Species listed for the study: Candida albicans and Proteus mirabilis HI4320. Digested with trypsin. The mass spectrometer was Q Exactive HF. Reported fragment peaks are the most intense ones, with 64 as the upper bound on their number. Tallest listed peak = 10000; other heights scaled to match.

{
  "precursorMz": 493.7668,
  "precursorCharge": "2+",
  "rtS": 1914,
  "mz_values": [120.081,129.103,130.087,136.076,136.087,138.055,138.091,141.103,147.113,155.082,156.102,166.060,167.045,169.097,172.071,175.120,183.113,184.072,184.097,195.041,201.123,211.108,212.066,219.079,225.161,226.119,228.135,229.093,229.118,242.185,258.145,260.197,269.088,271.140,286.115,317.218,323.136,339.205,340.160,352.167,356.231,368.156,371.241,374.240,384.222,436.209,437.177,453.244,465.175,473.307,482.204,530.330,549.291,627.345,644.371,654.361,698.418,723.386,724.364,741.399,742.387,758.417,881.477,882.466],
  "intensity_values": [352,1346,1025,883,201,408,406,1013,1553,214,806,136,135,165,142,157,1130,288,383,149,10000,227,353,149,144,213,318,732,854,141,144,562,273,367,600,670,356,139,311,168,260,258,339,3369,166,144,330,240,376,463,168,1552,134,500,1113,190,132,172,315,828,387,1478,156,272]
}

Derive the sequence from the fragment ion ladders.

With m/z 493.7668 and charge 2+, the precursor has a neutral mass of 985.519 Da.

y-ion series, C-terminus onward, starting at 19.018 (water plus a proton):
y1 147.113: +128.095 = K
y2 260.197: +113.084 = L/I
y3 317.218: +57.021 = G
y4 374.240: +57.022 = G
y5 473.307: +99.067 = V
y6 530.330: +57.023 = G
y7 644.371: +114.041 = N
y8 758.417: +114.046 = N
Delta mass, final y ion to intact peptide (MH+): 228.11 = possibly D + L/I, or E + V, or M + P

Putting the steps together: <228.11>NNGVGGLK. This is not a full sequence. Leu and Ile weigh the same, so both are written L.

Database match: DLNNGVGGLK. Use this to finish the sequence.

The gap of 228.11 is DL, calculated 228.111.
The peptide's calculated mass is 985.519 Da.

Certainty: 0.99
Ion assignments:
147.113	y1
260.197	y2
317.218	y3
374.240	y4
473.307	y5
530.330	y6
644.371	y7
758.417	y8
229.118	b2
129.103	y1-H2O
130.087	y1-NH3
242.185	y2-H2O
356.231	y4-H2O
627.345	y7-NH3
211.108	b2-H2O
201.123	a2
172.071	int. NG
228.135	int. LN
229.093	int. NN
271.140	int. NGV
286.115	int. NNG